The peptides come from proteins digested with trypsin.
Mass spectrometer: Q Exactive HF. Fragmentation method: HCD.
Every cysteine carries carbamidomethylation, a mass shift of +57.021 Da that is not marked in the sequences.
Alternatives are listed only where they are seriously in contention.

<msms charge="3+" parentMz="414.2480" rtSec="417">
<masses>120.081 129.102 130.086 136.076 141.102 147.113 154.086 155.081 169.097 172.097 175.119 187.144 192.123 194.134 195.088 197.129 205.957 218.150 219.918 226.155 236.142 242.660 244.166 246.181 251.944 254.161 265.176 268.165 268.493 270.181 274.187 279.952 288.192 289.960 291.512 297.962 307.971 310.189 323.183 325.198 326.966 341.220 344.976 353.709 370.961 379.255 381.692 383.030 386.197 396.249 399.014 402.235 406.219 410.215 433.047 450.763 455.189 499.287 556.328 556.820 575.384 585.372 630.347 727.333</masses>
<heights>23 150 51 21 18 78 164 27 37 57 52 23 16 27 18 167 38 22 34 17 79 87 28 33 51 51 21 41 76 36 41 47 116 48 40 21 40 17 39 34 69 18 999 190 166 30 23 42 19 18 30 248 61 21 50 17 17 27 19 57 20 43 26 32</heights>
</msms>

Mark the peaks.
147.113 y1; 244.166 y2; 341.220 y3; 268.165 y5++; 254.161 b2; 325.198 b3; 353.709 b6++; 402.235 b7++; 450.763 b8++; 499.287 b9++; 129.102 y1-H2O; 130.086 y1-NH3; 226.155 y2-H2O

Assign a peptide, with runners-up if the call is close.
RPAPQRPPPPK (confidence 0.99)